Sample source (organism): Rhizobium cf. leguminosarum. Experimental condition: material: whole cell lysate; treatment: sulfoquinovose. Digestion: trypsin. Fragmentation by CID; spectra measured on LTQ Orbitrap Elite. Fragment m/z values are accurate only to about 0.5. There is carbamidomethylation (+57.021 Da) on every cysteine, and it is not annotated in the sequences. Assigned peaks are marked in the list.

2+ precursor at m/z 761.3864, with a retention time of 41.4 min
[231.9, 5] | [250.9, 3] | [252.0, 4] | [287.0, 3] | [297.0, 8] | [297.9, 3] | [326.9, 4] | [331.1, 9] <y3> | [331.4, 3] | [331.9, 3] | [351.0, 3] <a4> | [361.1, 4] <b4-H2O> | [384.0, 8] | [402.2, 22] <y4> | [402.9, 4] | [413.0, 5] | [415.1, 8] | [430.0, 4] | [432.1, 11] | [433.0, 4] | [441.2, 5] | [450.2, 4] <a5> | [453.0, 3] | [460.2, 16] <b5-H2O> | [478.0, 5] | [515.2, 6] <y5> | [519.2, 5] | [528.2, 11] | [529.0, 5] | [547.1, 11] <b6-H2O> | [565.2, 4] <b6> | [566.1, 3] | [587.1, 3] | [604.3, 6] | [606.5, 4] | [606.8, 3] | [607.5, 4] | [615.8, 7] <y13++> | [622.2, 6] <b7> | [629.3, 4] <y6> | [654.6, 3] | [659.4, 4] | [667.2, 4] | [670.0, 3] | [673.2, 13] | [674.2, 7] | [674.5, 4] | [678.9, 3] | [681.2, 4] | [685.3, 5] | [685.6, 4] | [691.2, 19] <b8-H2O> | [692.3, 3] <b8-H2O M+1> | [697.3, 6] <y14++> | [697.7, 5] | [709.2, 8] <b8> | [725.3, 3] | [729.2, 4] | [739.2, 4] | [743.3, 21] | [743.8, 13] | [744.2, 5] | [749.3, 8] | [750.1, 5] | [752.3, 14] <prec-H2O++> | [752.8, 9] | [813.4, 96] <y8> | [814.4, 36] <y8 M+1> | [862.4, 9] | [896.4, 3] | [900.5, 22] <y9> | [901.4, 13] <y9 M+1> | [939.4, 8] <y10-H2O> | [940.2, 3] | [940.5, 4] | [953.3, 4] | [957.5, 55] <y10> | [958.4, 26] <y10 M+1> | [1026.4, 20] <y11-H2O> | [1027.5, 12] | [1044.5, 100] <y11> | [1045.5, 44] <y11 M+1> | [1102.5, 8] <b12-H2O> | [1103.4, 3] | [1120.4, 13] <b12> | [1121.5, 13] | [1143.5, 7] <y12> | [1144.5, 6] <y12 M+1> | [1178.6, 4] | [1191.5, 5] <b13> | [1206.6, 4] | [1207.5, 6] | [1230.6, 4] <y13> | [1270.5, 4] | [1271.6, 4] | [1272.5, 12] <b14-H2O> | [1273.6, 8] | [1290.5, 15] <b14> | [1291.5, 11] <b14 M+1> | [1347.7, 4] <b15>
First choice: AGYSVSGSPSNIAVGR
ID confidence: 99%
Mods: none
Elemental formula: C64H104N20O23
Calculated monoisotopic mass: 1520.7583 Da
Error: -0.0 ppm
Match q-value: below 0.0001
Order not fixed by the main ion series: A1-G2, P9-S10